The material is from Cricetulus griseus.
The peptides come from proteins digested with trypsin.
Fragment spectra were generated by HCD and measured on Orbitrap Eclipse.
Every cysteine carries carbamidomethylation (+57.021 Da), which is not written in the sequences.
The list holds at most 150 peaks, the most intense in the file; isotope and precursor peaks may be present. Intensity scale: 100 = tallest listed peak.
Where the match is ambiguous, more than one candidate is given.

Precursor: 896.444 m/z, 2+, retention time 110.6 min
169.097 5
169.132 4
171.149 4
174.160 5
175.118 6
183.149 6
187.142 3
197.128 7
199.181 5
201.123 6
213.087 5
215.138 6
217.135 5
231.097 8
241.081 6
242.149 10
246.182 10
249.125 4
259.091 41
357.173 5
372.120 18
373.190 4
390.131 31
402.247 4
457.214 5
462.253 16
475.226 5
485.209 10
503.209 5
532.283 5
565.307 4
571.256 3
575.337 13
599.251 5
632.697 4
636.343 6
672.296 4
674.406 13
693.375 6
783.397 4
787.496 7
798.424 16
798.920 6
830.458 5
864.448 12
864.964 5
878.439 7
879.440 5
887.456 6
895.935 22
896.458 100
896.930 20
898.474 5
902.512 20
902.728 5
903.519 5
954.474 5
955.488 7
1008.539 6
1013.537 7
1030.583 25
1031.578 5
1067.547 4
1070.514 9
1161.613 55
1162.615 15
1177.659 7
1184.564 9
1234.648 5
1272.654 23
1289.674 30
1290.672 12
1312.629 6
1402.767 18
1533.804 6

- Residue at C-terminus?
  Residue: lysine (K).

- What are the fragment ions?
  y2+ +VK at 246.18, y4+ +SE at 462.25, y5+ +L at 575.34, y6+ +V at 674.41, y7+ +I at 787.50, y8+ +D at 902.51, y9+ +Q at 1030.58, y10+ +M at 1161.61, y11+ +Q at 1289.67, y12+ +L at 1402.77, y13+ +M at 1533.80, b2+ +EE at 259.09, b3+ +M at 390.13, b4+ +L at 503.21, y9-NH3+ at 1013.54, y11-NH3+ at 1272.65, y11-H2O++ at 636.34, y12-NH3++ at 693.38, b2-H2O+ at 241.08, b3-H2O+ at 372.12, b4-H2O+ at 485.21, b11-H2O+ at 1312.63, a2+ at 231.10, internal LS at 201.12, internal LQ at 242.15, internal QDI at 357.17, internal MLQ at 373.19, y8+ isotope at 903.52, y9+ isotope at 1031.58, y10+ isotope at 1162.62, y11+ isotope at 1290.67

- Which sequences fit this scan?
  1. EEMLQMQDIVLSEVK (0.99)

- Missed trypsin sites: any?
  No missed sites.